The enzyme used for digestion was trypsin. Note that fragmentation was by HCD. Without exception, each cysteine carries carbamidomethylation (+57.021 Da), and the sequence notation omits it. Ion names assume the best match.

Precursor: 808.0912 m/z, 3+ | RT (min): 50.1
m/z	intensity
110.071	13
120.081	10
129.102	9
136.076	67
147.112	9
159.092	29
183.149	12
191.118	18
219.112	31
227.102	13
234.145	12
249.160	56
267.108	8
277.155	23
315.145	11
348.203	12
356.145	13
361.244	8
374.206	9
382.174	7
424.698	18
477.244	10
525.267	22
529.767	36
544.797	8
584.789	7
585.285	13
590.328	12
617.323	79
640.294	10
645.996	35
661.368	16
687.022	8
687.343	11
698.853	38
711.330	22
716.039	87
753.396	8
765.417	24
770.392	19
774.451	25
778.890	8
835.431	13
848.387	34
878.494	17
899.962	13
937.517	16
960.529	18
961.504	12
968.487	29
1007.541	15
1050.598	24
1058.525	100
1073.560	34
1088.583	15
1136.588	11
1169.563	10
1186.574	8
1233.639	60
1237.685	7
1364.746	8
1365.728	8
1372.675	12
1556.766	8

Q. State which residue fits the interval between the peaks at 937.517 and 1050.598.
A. The interval measures 113.081 and matches leucine or isoleucine (L/I), residue mass 113.084.

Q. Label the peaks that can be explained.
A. 110.07 Imm-H, 120.08 Imm-F, 129.10 y1-H2O+, 136.08 Imm-Y, 147.11 y1+, 159.09 Imm-W, 234.15 y2+, 249.16 a2+, 267.11 internal HE, 277.16 b2+, 315.15 internal WQ, 348.20 internal PLH, 374.21 b3+, 424.70 y8++, 477.24 internal PLHE, 525.27 y5+, 529.77 y10++, 584.79 y11-H2O++, 585.29 y11-NH3++, 590.33 internal PLHEL, 640.29 y6+, 661.37 internal PLHELA, 711.33 y7+, 716.04 y19+++, 753.40 b6+, 770.39 y14-NH3++, 778.89 y14++, 835.43 y15++, 848.39 y8+, 899.96 y16++, 937.52 b8+, 968.49 y17++, 1050.60 b9+, 1058.53 y10+, 1073.56 y19++, 1169.56 y11-NH3+, 1186.57 y11+, 1364.75 b11+, 1372.68 y12+, 1556.77 y14+

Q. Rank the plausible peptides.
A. IYPLHELALWQPLHADSGFSK
Confidence: firm